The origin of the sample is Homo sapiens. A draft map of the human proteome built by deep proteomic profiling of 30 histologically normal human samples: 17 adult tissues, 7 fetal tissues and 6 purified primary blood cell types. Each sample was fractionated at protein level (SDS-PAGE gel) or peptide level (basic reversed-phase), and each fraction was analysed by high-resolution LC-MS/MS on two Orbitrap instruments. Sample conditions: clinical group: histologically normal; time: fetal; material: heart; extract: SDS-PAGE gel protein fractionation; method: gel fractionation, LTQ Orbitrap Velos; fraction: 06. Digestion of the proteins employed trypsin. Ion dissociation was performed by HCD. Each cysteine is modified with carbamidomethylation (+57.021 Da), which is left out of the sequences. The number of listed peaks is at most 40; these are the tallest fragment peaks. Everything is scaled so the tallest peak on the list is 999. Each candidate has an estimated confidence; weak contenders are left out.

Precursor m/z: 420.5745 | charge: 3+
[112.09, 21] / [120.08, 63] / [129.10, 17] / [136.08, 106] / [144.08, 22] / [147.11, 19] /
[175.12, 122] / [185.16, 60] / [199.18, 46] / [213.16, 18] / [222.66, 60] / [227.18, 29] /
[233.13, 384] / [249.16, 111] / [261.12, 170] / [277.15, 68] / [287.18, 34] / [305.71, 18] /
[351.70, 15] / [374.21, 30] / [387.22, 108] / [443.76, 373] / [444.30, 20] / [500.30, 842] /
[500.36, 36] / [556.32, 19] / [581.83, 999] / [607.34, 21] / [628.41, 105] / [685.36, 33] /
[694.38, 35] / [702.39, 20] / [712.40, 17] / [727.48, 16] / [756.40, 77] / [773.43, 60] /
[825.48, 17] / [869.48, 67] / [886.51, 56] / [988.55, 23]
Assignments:
m/z 175.12: y(1)+
m/z 444.30: y(3)+
m/z 222.66: y(3)++
m/z 287.18: y(4)++
m/z 702.39: y(5)+
m/z 351.70: y(5)++
m/z 773.43: y(6)+
m/z 387.22: y(6)++
m/z 886.51: y(7)+
m/z 443.76: y(7)++
m/z 500.30: y(8)++
m/z 581.83: y(9)++
m/z 261.12: b(2)+
m/z 374.21: b(3)+
m/z 556.32: y(4)-NH3+
m/z 685.36: y(5)-NH3+
m/z 756.40: y(6)-NH3+
m/z 869.48: y(7)-NH3+
m/z 233.13: a(2)+
m/z 199.18: internal-IL-CO
m/z 227.18: internal-IL
m/z 249.16: internal-YI-CO
m/z 277.15: internal-YI
m/z 112.09: imm. R-NH3
m/z 136.08: imm. Y
Possible identities:
1. PYILAEELRR: 99%
Mods: none
Share of listed intensity explained: 89%
Cleavages seen: 8 of 9
Protein: Alpha-actinin-2 (ACTN2, P35609)
Residues: 843-852
Organism: Homo sapiens
Measured neutral mass: 1258.702 Da
Order not fixed by the main ion series: L8-R9